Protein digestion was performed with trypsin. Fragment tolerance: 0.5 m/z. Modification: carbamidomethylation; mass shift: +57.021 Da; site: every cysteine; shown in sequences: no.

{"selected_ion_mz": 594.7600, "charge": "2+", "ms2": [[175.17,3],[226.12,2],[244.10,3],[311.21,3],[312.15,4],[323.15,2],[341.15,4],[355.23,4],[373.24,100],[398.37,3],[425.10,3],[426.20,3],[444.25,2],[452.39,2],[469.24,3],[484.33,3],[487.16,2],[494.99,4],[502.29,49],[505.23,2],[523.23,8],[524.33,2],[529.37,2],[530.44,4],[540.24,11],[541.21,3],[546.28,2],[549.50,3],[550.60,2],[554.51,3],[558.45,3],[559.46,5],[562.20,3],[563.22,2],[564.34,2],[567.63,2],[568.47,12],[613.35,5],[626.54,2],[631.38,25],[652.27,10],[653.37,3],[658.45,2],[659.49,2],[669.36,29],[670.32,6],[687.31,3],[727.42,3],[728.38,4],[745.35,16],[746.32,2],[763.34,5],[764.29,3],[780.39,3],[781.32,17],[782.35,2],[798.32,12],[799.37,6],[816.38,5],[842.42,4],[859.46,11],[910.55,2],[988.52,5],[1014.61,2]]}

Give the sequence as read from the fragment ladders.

Given a precursor m/z of 594.7600 and a charge of 2+, the neutral mass equals 1187.505 Da.

y-ion series, C-terminus onward, starting at 19.018 (water plus a proton):
y1 175.17: +156.15 = R
y3 373.24: +198.07 = a gap that could be P + T, or V + V
y4 502.29: +129.05 = E
y5 631.38: +129.09 = E
y6 745.35: +113.97 = N
y7 859.46: +114.11 = N
y8 988.52: +129.06 = E
Subtract the last y ion from the whole peptide (MH+): 199.99 = a gap that could be A + E, or L/I + S, or T + V

b-ion ladder, read starting at the N-terminus, from a single proton (1.007):
b? 444.25: +443.24 = a gap that this step does not resolve
b? 687.31: +243.06 = a gap that could be D + K/Q, or E + N, or G + W, or R + S
b? 816.38: +129.07 = E
MH+ minus water minus the last b ion: 354.12 = a gap that this step does not resolve

These singly charged ions give only part of the sequence: [gap 199.99]ENNEE[gap 198.07]R.

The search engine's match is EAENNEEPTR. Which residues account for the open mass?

199.99: EA, 200.080 by calculation
198.07: PT, 198.100 by calculation
Its calculated mass is 1187.505 Da, and the precursor gives 1187.505.

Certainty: 99%
Ions assigned:
y3	373.24
y4	502.29
b6-H2O	669.36
y5	631.38
y6	745.35
b7-H2O	798.32
y7	859.46
b5-H2O	540.24
b7	816.38
y5-H2O	613.35
y8	988.52
y6-NH3	728.38
y3-H2O	355.23
b3-H2O	312.15
y7-NH3	842.42
b4-H2O	426.20
y4-H2O	484.33
b6	687.31
y1	175.17
y6-H2O	727.42
b4	444.25
y6 M+1	746.32